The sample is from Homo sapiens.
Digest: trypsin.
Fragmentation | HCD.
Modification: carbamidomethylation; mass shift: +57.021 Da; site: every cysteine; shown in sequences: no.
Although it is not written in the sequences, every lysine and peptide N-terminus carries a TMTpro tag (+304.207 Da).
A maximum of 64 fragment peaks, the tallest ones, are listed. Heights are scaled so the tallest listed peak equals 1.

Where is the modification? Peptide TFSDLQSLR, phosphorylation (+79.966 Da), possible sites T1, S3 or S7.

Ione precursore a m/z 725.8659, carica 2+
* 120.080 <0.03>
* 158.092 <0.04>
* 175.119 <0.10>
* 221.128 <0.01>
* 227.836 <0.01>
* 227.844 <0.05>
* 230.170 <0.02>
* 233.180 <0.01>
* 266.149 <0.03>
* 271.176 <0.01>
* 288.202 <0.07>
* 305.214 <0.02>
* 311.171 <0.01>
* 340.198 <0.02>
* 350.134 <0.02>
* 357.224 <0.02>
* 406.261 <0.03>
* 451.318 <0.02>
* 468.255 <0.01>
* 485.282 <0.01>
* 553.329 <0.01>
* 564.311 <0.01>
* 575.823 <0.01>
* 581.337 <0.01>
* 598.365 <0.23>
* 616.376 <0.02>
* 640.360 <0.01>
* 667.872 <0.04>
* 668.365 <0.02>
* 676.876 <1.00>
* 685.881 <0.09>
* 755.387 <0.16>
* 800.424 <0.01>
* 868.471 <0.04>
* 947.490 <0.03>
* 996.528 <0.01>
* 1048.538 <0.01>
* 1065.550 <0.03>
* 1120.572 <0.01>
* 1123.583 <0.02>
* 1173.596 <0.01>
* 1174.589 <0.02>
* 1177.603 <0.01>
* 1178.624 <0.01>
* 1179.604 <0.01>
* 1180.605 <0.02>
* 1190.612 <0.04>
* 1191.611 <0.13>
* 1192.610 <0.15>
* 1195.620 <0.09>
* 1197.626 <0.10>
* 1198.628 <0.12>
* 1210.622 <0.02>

The site that agrees with b3+ at 640.360, b4+ at 755.387 and b5+ at 868.471 is S7 and not S3. The fragment evidence, b1+ at 406.261, b4+ at 755.387 and b5+ at 868.471, agrees with S7 but not with T1. The site of modification is S7; the peptide is TFSDLQS(ph)LR.

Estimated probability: 99%
Peak identities: 120.080 imm. F, 158.092 y1-NH3+, 175.119 y1+, 271.176 y2-NH3+, 288.202 y2+, 305.214 whole tag, 350.134 int. FSD, 357.224 y3-H3PO4+, 406.261 b1+, 485.282 y4-H3PO4+, 553.329 b2+, 598.365 y5-H3PO4+, 640.360 b3+, 676.876 precursor-H3PO4++, 755.387 b4+, 800.424 y7-H3PO4+, 868.471 b5+, 947.490 y8-H3PO4+, 996.528 b6+, 1065.550 b7-H3PO4+, 1178.624 b8-H3PO4+